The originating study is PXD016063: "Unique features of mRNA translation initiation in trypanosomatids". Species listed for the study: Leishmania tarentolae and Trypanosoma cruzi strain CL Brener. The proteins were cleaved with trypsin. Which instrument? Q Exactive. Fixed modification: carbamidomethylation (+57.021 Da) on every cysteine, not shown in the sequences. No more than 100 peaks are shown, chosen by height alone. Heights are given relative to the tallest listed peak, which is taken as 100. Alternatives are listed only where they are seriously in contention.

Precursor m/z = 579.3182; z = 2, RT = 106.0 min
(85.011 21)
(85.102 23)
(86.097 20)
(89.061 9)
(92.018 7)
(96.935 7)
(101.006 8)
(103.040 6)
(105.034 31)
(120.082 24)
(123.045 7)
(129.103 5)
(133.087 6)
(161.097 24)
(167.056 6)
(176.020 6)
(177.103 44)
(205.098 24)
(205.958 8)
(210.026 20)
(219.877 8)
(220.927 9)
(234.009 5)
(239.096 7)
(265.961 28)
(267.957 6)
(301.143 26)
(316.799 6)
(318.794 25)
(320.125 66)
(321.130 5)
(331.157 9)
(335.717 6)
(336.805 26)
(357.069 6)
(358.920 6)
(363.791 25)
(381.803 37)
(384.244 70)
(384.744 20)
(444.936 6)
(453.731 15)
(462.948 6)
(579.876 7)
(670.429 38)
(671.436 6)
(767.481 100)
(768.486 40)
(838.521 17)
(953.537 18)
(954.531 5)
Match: GFDAPPALTLR, fairly high, 90%
PTMs: none
Error: -1.9 ppm
Matched intensity: 52%
Backbone bonds with an ion: 4 of 10
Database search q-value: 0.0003
Observed mass: 1156.622 Da
Residues whose order the peaks leave open: G1-F2, P6-R11
Matched peaks: 767.481 is y7, 384.244 is y7++, 320.125 is b3, 177.103 is a2, 768.486 is y7 isotope, 670.429 is y6, 205.098 is b2, 120.082 is imm F, 86.097 is imm L/I, 384.744 is y7++ isotope, 953.537 is y9, 838.521 is y8, 671.436 is y6 isotope, 335.717 is y6++, 321.130 is b3 isotope